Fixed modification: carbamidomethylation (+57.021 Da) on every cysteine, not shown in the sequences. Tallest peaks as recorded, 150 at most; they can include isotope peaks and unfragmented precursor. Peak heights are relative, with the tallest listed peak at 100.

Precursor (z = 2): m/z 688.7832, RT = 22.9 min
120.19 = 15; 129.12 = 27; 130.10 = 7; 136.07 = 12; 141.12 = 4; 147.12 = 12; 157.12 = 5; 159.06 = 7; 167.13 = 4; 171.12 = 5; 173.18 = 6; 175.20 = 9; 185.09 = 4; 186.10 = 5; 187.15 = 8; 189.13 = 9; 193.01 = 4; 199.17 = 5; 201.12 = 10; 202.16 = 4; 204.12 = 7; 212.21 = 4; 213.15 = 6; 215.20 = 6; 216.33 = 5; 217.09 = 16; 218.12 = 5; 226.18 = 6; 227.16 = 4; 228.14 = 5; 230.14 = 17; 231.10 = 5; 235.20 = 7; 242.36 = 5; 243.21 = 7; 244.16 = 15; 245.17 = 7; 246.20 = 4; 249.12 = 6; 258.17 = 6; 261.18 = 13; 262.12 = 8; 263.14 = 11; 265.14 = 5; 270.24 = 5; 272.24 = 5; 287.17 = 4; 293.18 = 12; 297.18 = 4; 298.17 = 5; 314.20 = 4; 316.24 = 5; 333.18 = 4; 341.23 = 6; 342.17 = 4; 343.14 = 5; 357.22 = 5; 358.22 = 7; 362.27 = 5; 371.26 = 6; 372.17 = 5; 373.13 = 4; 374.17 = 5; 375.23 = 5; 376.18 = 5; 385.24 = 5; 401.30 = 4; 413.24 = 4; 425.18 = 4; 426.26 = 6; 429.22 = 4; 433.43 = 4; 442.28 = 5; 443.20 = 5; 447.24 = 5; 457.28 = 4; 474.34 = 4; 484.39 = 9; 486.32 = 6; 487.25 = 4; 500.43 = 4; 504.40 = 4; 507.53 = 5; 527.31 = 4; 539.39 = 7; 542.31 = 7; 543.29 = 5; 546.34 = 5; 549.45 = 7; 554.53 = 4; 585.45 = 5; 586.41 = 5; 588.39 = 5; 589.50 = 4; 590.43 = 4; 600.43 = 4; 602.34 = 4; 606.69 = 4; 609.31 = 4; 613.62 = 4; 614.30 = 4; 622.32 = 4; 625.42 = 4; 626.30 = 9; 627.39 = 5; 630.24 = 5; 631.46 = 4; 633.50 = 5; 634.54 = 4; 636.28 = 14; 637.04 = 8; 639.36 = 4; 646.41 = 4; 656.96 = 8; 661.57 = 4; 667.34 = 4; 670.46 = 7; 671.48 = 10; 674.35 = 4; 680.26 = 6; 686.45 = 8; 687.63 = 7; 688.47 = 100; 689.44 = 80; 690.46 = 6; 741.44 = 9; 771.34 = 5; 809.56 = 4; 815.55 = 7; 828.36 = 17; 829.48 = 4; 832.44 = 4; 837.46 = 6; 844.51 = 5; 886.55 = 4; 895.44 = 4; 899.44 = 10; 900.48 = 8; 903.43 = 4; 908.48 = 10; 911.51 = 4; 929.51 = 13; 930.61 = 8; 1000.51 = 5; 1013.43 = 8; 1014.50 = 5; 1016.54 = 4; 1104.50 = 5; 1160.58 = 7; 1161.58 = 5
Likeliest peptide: SEFNASDSYDGGK
Estimated probability: 99%
Next best: none found
Mods: none | Formula: C57H81N15O25 | Calculated mass: 1375.5528 Da | Intensity explained: 22% | Order not shown by the fragments: S1-E2, S8-Y9
Fragment annotation:
* 147.12 = y1
* 204.12 = y2
* 261.18 = y3
* 376.18 = y4
* 626.30 = y6
* 741.44 = y7
* 828.36 = y8
* 899.44 = y9
* 1013.43 = y10
* 1160.58 = y11
* 217.09 = b2
* 636.28 = b6
* 129.12 = y1-H2O
* 186.10 = y2-H2O
* 187.15 = y2-NH3
* 358.22 = y4-H2O
* 609.31 = y6-NH3
* 199.17 = b2-H2O
* 189.13 = a2
* 120.19 = imm. F
* 136.07 = imm. Y
* 627.39 = y6 M+1
* 829.48 = y8 M+1
* 1014.50 = y10 M+1
* 1161.58 = y11 M+1

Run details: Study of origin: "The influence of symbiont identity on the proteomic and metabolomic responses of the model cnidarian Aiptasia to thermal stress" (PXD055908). Organism: Exaiptasia diaphana. Host fraction separated from symbionts by centrifugation, freeze-dried; proteins from metabolite-extraction pellet by filter-aided prep (SDC, reduction, alkylation, trypsin), C18 desalting; nanoLC C18 gradient, Orbitrap Fusion Lumos DDA top-20 HCD, ion-trap MS2. Protein digestion was performed with trypsin. Instrument and fragmentation method: Orbitrap Fusion Lumos, HCD. Low-resolution MS/MS; allow 0.5 m/z on fragment masses.